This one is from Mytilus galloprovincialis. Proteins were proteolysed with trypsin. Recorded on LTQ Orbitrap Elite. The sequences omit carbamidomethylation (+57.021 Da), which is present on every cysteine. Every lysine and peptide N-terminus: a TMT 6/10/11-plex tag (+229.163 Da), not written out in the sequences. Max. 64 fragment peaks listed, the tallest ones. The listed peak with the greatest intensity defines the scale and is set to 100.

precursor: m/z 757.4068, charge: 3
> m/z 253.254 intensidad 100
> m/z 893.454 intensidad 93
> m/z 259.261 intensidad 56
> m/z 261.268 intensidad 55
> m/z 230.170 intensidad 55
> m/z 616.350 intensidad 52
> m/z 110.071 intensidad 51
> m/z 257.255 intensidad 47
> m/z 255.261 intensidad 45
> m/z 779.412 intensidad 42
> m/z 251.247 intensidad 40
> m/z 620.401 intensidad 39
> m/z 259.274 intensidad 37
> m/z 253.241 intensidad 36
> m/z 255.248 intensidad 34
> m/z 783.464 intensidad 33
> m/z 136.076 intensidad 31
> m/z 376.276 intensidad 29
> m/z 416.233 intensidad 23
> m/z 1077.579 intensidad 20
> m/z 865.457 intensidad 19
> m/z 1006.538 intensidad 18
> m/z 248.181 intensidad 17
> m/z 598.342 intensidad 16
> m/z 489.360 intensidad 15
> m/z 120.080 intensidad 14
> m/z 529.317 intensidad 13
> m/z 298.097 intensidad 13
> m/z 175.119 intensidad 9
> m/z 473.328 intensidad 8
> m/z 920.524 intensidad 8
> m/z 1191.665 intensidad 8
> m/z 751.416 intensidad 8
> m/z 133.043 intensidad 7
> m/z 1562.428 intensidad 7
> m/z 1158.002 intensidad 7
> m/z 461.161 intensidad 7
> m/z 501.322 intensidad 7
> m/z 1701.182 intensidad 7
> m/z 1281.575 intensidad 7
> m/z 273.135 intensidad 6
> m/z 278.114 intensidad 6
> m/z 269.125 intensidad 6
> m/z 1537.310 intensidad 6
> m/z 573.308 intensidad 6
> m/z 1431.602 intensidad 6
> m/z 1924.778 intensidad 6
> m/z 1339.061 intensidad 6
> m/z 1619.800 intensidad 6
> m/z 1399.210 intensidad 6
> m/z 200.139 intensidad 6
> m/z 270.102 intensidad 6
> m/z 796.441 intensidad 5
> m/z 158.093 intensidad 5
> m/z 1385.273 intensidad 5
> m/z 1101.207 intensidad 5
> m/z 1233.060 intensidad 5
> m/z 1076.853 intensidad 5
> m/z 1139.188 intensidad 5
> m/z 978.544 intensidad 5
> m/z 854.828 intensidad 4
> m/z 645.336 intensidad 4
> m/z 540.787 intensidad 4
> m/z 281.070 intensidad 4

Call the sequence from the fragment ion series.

Given a precursor m/z of 757.4068 and a charge of 3+, the neutral mass equals 2269.199 Da.

The y series goes from the C-terminus, and its starting value is water plus a proton (19.018):
y1 376.276: +357.258 = K(+229.16)
y2 489.360: +113.084 = L/I
y3 620.401: +131.041 = M
y4 783.464: +163.063 = Y
y5 920.524: +137.060 = H
Interval from the last y ion to the full peptide (MH+): 1349.68 = an unassigned stretch

b series, read from the N-terminus, starting from a proton (1.007):
b? 416.233: +415.226 = a gap that may be W, or A + D, or E + G, after taking off the terminal +229.16 (this step gives no order)
b? 529.317: +113.084 = L/I
b? 616.350: +87.033 = S
b? 779.412: +163.062 = Y
b? 893.454: +114.042 = N
b? 1006.538: +113.084 = L/I
b? 1077.579: +71.041 = A

From b 1077.579, y 920.524 and the neutral mass: 273.11 = a gap that may be C(+57.02) + L/I, or S + W (this step gives no order)

From these steps alone: <415.226>LSYNLA<273.11>HYMLK. Leu and Ile weigh the same, so both are written L.

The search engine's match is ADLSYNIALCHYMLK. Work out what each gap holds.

The gap of 415.226 is [TMT6plex]-AD, calculated 415.227.
The gap of 273.11 is LC[Carbamidomethyl], calculated 273.115.
The peptide's calculated mass is 2269.200 Da.

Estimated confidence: confident, 99%
Peak assignments: 110.071: imm(H) | 133.043: imm(C(cam)) | 136.076: imm(Y) | 230.170: cleaved tag | 376.276: y1 | 416.233: b2 | 461.161: int. CHY | 489.360: y2 | 501.322: a3 | 529.317: b3 | 598.342: b4-H2O | 616.350: b4 | 620.401: y3 | 751.416: a5 | 779.412: b5 | 783.464: y4 | 865.457: a6 | 893.454: b6 | 920.524: y5 | 978.544: a7 | 1006.538: b7 | 1077.579: b8